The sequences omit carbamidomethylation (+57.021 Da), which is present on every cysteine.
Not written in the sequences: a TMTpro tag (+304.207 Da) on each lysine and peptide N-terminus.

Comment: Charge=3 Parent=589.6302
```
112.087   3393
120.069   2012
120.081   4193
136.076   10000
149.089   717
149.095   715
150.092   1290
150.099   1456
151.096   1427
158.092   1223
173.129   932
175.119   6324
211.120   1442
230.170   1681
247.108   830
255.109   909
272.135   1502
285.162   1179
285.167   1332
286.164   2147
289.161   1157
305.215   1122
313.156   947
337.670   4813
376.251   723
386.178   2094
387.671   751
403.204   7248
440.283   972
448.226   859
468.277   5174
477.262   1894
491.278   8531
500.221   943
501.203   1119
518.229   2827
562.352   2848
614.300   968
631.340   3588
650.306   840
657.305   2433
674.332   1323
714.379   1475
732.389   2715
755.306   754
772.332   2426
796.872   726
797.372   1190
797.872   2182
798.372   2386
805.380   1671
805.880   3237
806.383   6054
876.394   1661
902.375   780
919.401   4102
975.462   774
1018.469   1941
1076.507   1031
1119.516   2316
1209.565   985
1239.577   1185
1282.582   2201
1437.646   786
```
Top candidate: YYTVFDRDNNR
Probability correct: 0.99
Modified residues: only the fixed ones
Chemical formula: C72[13C]7H116N20[15N]2O24
Calculated mass: 1765.8708 Da
Precursor error: -1.2 ppm
Backbone bonds with an ion: 8 of 10
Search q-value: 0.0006
Protein: Cathepsin D (CTSD, P07339)
Observed mass: 1765.869 Da
Fragment assignments: 112.087 (Imm-R-NH3), 120.081 (Imm-F), 136.076 (Imm-Y), 158.092 (y1-NH3), 175.119 (y1), 272.135 (y2-NH3), 289.161 (y2), 305.215 (whole tag), 337.670 (y5^2+), 386.178 (y3-NH3), 403.204 (y3), 440.283 (a1), 468.277 (b1), 500.221 (y4-H2O), 501.203 (y4-NH3), 518.229 (y4), 631.340 (b2), 650.306 (y10^2+), 657.305 (y5-NH3), 674.332 (y5), 714.379 (b3-H2O), 732.389 (b3), 772.332 (y6-NH3), 919.401 (y7-NH3), 1018.469 (y8-NH3), 1119.516 (y9-NH3), 1282.582 (y10-NH3)

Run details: The sample material stems from Homo sapiens. Cleaved with trypsin. Acquisition: HCD on Orbitrap Exploris 480.